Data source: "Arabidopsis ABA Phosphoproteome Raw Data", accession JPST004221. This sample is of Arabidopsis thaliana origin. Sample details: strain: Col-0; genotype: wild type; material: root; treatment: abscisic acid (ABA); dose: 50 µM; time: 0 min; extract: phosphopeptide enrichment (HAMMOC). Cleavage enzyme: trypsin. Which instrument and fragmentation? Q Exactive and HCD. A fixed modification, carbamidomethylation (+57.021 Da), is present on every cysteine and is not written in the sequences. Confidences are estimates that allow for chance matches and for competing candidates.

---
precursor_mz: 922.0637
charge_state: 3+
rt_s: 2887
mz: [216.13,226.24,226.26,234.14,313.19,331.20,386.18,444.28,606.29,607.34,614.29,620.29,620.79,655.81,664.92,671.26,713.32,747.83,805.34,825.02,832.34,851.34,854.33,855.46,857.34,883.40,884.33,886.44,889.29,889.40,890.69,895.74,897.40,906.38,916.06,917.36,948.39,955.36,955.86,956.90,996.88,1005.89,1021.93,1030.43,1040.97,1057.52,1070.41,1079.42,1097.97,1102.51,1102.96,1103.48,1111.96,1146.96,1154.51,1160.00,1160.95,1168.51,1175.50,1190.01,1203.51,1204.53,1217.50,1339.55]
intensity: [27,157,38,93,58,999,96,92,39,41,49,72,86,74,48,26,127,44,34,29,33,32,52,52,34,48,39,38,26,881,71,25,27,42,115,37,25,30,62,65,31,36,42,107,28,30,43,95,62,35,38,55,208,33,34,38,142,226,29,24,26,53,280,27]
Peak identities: 216.13 y2-H2O | 234.14 y2 | 313.19 y3-H2O | 331.20 y3 | 386.18 b4 | 444.28 y4 | 607.34 y5 | 614.29 b6 | 620.29 b12++ | 620.79 b12++ isotope | 655.81 b13++ | 713.32 b14++ | 747.83 b15-H3PO4++ | 805.34 b16-H3PO4++ | 854.33 b16++ | 855.46 y7 | 886.44 b9 | 889.40 precursor-H3PO4+++ | 906.38 b18-H3PO4++ | 916.06 precursor-H2O+++ | 955.36 b18++ | 955.86 b18++ isotope | 956.90 b19-H3PO4++ | 996.88 b19-H2O++ | 1005.89 b19++ | 1030.43 b20-H3PO4++ | 1057.52 y9 | 1070.41 b20-H2O++ | 1079.42 b20++ | 1102.51 b11 | 1111.96 b21-H3PO4++ | 1160.95 b21++ | 1168.51 b22-H3PO4++ | 1190.01 y21++ | 1217.50 b22++ | 1339.55 y11
Interpretation: RGGDVESGKSEHADS[+79.9663]DSDTFYIPSK, probability 0.99
Mods: phosphorylation on S15 | Formula: C112H171N32O48P | Error: +1.1 ppm | Share of listed intensity explained: 79% | Bonds covered: 14 of 24 | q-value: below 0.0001 | Measured neutral mass: 2763.169 Da | Residues whose order the peaks leave open: R1-D4, V5-E6, S7-K9, S10-E11, S15-D16, S17-D18, S24-K25